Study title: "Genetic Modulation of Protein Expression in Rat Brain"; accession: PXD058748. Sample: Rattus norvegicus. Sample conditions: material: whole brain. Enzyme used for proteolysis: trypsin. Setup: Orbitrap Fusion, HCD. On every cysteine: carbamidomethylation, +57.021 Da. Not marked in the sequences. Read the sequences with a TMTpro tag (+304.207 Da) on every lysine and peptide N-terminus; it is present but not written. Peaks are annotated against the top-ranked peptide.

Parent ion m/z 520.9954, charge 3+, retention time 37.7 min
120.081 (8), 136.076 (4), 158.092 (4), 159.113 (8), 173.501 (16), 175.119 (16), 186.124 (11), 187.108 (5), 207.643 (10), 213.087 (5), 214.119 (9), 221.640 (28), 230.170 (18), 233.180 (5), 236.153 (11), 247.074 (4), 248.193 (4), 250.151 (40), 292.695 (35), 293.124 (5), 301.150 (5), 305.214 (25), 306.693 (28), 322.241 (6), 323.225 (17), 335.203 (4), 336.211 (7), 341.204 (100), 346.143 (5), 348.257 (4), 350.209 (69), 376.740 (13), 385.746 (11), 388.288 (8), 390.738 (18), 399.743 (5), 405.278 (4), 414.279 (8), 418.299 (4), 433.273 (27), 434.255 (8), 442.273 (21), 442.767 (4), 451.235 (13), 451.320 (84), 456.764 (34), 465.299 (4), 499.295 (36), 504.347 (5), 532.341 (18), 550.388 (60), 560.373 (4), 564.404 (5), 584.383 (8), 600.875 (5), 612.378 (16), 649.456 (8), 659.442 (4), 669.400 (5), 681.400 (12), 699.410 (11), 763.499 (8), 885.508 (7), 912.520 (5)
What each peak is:
y(1): 451.320
y(2): 550.388
y(3): 649.456
y(4): 763.499
b(1): 442.273
b(1)^2: 221.640
b(2): 499.295
b(2)^2: 250.151
b(3): 612.378
b(3)^2: 306.693
b(4): 699.410
b(4)^2: 350.209
b(5)^2: 399.743
b(6): 912.520
b(6)^2: 456.764
b(4)-H2O: 681.400
b(4)-H2O^2: 341.204
b(5)-H2O^2: 390.738
a(1): 414.279
a(3): 584.383
internal-SV-CO: 159.113
internal-VN-CO: 186.124
internal-SV: 187.108
internal-VN: 214.119
internal-SVN: 301.150
whole tag: 305.214
Top candidate: HGLSVNVVK (prob. 99%)
Modified residues: only the fixed ones | Calculated monoisotopic mass: 1559.9645 Da | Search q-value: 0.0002